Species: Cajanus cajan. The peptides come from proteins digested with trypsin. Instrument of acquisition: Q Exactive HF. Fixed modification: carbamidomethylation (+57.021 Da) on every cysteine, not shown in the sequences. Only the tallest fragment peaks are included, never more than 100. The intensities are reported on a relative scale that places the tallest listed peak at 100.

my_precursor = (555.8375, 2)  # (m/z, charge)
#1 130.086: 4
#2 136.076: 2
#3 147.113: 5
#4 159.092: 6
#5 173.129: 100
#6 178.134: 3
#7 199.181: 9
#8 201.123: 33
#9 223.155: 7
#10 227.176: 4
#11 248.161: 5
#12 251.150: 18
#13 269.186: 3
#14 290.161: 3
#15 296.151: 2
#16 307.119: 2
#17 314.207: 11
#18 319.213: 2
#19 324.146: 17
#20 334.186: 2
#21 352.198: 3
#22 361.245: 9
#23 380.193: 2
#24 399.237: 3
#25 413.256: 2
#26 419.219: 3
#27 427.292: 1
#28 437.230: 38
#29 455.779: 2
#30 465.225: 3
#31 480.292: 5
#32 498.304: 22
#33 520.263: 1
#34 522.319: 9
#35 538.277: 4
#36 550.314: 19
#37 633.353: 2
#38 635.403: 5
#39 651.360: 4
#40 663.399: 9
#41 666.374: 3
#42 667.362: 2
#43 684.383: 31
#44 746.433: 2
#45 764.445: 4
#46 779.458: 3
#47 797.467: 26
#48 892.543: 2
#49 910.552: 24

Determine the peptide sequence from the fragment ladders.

In neutral form, the 2+ precursor at m/z 555.8375 has a mass of 1109.660 Da.

y-ion series, C-terminus onward, starting at 19.018 (water plus a proton):
y1 147.113: +128.095 = K
y2 248.161: +101.048 = T
y3 361.245: +113.084 = L/I
y4 498.304: +137.059 = H
y5 684.383: +186.079 = W
y6 797.467: +113.084 = L/I
y7 910.552: +113.085 = L/I
Whole peptide (MH+) minus the last y ion: 200.12 = possibly L/I + S, or T + V (order not shown)

Reading from the N-terminal end, the b series starts at a proton (1.007):
b2 201.123: +200.116 = possibly L/I + S, or T + V (order not shown)
b3 314.207: +113.084 = L/I
b4 427.292: +113.085 = L/I

What the steps support is [gap 200.116]LLWHLTK; they leave the rest open. Read L as L or I.

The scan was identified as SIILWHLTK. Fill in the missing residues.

SI weighs 200.116, for the gap of 200.116.
Total: 1109.660 Da calculated, 1109.660 Da from the precursor.

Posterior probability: 0.99
Labelled peaks: 147.113 -> y1 | 248.161 -> y2 | 361.245 -> y3 | 498.304 -> y4 | 684.383 -> y5 | 797.467 -> y6 | 399.237 -> y6^2+ | 910.552 -> y7 | 455.779 -> y7^2+ | 201.123 -> b2 | 314.207 -> b3 | 427.292 -> b4 | 130.086 -> y1-17 | 480.292 -> y4-18 | 666.374 -> y5-18 | 667.362 -> y5-17 | 334.186 -> y5-17^2+ | 779.458 -> y6-18 | 892.543 -> y7-18 | 173.129 -> a2 | 199.181 -> internal II-28 | 223.155 -> internal HL-28 | 227.176 -> internal II | 251.150 -> internal HL | 296.151 -> internal WH-28 | 324.146 -> internal WH | 352.198 -> internal HLT | 413.256 -> internal ILW | 437.230 -> internal LWH | 538.277 -> internal WHLT | 550.314 -> internal ILWH | 159.092 -> imm. W